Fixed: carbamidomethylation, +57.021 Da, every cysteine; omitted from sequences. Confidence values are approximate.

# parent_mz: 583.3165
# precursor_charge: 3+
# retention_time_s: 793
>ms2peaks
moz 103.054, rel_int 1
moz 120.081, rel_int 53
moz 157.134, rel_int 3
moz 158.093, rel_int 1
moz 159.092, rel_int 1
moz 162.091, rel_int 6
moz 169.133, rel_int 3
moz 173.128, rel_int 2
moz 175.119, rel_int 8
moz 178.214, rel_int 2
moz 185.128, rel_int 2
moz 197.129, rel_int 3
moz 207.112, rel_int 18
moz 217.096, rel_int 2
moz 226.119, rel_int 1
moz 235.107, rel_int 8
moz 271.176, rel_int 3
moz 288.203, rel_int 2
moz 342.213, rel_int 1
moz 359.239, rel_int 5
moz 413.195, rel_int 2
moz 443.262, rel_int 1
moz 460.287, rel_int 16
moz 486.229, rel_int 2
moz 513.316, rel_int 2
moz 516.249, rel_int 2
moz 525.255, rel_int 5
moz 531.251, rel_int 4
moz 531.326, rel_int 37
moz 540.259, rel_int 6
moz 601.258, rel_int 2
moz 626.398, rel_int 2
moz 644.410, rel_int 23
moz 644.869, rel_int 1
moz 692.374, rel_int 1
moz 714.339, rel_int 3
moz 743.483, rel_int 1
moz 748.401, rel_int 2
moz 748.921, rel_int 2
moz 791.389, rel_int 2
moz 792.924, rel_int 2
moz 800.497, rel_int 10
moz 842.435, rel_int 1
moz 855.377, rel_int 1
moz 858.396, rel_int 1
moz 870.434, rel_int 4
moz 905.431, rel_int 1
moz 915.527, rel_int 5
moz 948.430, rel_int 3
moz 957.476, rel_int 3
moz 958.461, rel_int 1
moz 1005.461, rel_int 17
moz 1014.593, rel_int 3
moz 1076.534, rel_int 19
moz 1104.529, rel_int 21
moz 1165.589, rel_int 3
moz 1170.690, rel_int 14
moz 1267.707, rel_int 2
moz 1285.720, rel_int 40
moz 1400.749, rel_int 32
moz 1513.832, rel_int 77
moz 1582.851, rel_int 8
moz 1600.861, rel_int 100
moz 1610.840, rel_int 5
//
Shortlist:
* FSLDDRVDGVIATAIR, firm, 99%
Modifications: none | Calculated mass: 1746.9264 Da | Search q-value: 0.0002
Explained peaks: y1 175.119 | y2 288.203 | y3 359.239 | y4 460.287 | y5 531.326 | y6 644.410 | y7 743.483 | y8 800.497 | y9 915.527 | y10 1014.593 | y11 1170.690 | y12 1285.720 | y13 1400.749 | y14 1513.832 | y15 1600.861 | b2 235.107 | b9 1005.461 | b10 1104.529 | y1-NH3 158.093 | y2-NH3 271.176 | y3-NH3 342.213 | y4-NH3 443.262 | y5-H2O 513.316 | y6-H2O 626.398 | y12-H2O 1267.707 | y15-H2O 1582.851 | b2-H2O 217.096 | a2 207.112 | a10 1076.534 | internal-IA-CO 157.134 | internal-IA 185.128 | internal-DDRV 486.229 | imm. F 120.081

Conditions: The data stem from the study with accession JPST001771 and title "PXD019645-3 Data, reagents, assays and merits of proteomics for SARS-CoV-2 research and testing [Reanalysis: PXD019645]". Conditions of this sample: material: cells. Digested with trypsin. MS instrument: Orbitrap Fusion Lumos.